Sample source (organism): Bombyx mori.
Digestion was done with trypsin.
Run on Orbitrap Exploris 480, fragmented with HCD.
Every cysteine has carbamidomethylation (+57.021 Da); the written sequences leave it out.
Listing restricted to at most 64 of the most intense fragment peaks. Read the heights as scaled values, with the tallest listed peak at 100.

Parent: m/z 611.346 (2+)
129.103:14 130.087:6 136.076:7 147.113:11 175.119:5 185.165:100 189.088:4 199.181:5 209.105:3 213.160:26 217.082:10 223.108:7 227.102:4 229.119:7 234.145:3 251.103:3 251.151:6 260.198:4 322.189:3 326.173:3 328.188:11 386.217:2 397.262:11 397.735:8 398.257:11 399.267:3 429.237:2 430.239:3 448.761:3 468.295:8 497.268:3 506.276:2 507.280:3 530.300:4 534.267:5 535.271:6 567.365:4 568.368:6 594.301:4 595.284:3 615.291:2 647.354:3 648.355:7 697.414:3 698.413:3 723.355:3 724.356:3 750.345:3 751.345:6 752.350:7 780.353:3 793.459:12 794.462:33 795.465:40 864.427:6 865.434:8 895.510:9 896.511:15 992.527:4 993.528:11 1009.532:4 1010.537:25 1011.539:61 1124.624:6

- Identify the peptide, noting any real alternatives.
  1. VIDTPEVAHLK - 0.99

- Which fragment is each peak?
  185.165 a2 | 213.160 b2 | 129.103 y1-H2O | 793.459 y7 | 328.188 b3 | 397.262 y3 | 147.113 y1 | 468.295 y4 | 130.087 y1-NH3 | 534.267 int(PEVAH) | 260.198 y2 | 1009.532 y9 | 567.365 y5 | 322.189 int(AHL) | 647.354 int(PEVAHL) | 326.173 int(PEV) | 429.237 b4